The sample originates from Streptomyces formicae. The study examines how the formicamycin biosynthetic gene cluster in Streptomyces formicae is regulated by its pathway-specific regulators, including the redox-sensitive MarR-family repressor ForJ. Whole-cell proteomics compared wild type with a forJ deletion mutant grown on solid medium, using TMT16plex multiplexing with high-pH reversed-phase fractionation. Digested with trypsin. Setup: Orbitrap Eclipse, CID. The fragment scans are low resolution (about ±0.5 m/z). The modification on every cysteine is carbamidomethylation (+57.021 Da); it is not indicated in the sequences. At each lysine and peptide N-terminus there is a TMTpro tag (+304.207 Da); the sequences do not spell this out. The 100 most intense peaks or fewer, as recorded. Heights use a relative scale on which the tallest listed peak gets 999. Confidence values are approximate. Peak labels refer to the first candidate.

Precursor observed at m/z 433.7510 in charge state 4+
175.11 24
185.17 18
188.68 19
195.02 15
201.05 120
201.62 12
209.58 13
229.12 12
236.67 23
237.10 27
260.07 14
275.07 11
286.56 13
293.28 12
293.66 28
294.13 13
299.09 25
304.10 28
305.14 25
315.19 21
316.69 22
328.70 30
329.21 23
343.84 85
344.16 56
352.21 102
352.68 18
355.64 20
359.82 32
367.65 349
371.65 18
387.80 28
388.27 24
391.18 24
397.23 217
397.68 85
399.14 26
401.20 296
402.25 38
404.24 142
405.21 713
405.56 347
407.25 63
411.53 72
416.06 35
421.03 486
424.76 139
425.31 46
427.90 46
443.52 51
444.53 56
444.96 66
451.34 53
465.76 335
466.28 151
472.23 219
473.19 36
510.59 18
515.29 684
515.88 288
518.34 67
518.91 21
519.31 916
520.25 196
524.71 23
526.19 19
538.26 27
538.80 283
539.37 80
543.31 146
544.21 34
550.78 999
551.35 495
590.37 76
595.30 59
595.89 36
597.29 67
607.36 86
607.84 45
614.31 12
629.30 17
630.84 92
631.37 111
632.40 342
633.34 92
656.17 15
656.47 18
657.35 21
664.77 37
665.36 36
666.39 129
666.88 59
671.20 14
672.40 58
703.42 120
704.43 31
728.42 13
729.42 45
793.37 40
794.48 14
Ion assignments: y1 175.11 | y2 304.10 | y3 401.20 | y3^2 201.05 | y4 472.23 | y5 543.31 | y6^2 328.70 | y7 793.37 | y7^2 397.23 | y8^2 465.76 | y9^2 515.29 | y10^2 550.78 | y10^3 367.65 | y11^2 607.36 | y11^3 405.21 | b1 404.24 | b2 519.31 | b3 632.40 | b4 703.42 | b4^2 352.21 | b7^2 538.80 | b8^2 595.30 | b9^2 631.37 | b9^3 421.03 | b10^2 666.39 | y3 iso1 402.25 | y4 iso1 473.19 | b2 iso1 520.25 | y5 iso1 544.21 | b3 iso1 633.34 | b4 iso1 704.43 | y7 iso1 794.48
Rank 1: VDIAVHHLAAPER (99%)
Elemental formula: C71[13C]7H127N21[15N]2O21 | Theoretical neutral mass: 1730.9752 Da | Precursor mass error: -0.2 ppm | Observed mass: 1730.975 Da | Stretches of unproven order: none